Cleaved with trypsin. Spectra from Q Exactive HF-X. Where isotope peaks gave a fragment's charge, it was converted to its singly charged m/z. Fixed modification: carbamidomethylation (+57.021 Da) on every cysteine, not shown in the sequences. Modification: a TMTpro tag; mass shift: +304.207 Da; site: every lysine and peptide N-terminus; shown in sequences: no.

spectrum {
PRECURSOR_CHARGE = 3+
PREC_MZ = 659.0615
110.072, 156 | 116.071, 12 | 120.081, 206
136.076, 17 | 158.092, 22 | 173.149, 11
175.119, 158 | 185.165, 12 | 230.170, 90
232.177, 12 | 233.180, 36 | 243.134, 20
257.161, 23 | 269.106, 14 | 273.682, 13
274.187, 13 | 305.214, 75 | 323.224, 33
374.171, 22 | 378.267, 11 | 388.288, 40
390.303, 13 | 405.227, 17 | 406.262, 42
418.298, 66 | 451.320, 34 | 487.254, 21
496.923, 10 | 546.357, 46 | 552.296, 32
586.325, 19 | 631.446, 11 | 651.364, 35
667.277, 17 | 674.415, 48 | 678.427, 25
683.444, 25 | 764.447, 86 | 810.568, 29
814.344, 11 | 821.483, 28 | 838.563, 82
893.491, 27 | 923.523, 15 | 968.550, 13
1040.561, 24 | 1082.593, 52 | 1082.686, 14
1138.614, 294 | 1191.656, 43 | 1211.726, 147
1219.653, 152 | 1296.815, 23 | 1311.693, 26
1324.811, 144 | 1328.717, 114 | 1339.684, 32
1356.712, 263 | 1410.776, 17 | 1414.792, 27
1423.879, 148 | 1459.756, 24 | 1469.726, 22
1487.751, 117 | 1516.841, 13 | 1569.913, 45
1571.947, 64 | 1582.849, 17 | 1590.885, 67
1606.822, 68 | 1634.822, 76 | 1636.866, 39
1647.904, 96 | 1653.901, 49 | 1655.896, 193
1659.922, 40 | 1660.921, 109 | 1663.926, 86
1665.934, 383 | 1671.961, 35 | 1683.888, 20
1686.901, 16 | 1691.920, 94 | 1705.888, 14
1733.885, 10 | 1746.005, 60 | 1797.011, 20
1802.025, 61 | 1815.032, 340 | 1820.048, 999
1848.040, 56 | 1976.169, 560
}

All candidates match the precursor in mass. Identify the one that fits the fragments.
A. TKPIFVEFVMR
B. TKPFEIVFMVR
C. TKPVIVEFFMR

Best fit: B
A count of matched b and y ions gives 8 for A, 15 for B and 5 for C.

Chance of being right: 99%
Fragment annotation: 175.119 (y_1+) | 274.187 (y_2+) | 405.227 (y_3+) | 552.296 (y_4+) | 651.364 (y_5+) | 764.447 (y_6+) | 893.491 (y_7+) | 1040.561 (y_8+) | 1569.913 (y_10+) | 406.262 (b_1+) | 838.563 (b_2+) | 1082.686 (b_4+) | 1211.726 (b_5+) | 1324.811 (b_6+) | 1423.879 (b_7+) | 158.092 (y_1-NH3+) | 257.161 (y_2-NH3+) | 378.267 (a_1+) | 810.568 (a_2+) | 1296.815 (a_6+) | 120.081 (imm F) | 305.214 (intact tag)